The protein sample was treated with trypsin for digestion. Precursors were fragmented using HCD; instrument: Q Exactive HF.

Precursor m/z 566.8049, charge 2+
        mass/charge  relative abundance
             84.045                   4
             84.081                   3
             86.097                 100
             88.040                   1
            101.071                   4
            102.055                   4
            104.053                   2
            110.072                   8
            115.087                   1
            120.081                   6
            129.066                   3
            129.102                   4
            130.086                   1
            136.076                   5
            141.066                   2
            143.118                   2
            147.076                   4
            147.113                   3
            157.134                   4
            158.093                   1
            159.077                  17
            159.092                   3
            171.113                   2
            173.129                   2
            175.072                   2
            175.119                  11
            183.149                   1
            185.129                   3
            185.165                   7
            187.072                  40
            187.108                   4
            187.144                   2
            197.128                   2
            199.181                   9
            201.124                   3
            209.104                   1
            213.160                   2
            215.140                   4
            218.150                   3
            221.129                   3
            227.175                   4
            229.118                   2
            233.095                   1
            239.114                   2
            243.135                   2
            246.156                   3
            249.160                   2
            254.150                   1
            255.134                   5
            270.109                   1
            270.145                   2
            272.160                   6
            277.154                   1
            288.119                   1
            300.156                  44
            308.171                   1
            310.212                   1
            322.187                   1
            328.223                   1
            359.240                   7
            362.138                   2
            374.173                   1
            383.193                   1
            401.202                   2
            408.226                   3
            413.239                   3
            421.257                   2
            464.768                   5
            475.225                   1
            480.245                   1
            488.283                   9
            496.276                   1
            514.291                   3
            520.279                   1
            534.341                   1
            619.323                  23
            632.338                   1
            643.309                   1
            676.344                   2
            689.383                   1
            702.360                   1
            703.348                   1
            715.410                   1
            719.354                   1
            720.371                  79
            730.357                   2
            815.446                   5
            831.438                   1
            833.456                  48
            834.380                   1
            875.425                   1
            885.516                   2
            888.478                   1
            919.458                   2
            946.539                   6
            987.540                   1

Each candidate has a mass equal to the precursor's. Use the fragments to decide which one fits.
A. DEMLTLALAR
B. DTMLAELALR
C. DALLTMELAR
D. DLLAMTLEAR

Option: C; peptide: DALLTMELAR. Match counts for b and y ions: 3 for A, 2 for B, 12 for C and 6 for D.

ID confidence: near certain, 99%
Marked peaks: y1 175.119, y2 246.156, y3 359.240, y4 488.283, y5 619.323, y6 720.371, y7 833.456, y8 946.539, b2 187.072, b3 300.156, b4 413.239, b5 514.291, y1-NH3 158.093, y6-H2O 702.360, y6-NH3 703.348, y7-H2O 815.446, y7-H2O 2+ 408.226, y8-H2O 2+ 464.768, b5-H2O 496.276, a1 88.040, a2 159.077, a3 272.160, internal-AL-CO 157.134, internal-AL 185.129, internal-LT-CO 187.144, internal-LT-H2O 197.128, internal-LL-CO 199.181, internal-LT 215.140, internal-LL 227.175, internal-TM 233.095, internal-EL 243.135, internal-LLT-H2O 310.212, internal-LLT 328.223, internal-TME 362.138, internal-MEL 374.173, internal-LTME 475.225, immonium E-H2O 84.045, immonium L/I 86.097, immonium E 102.055, immonium M 104.053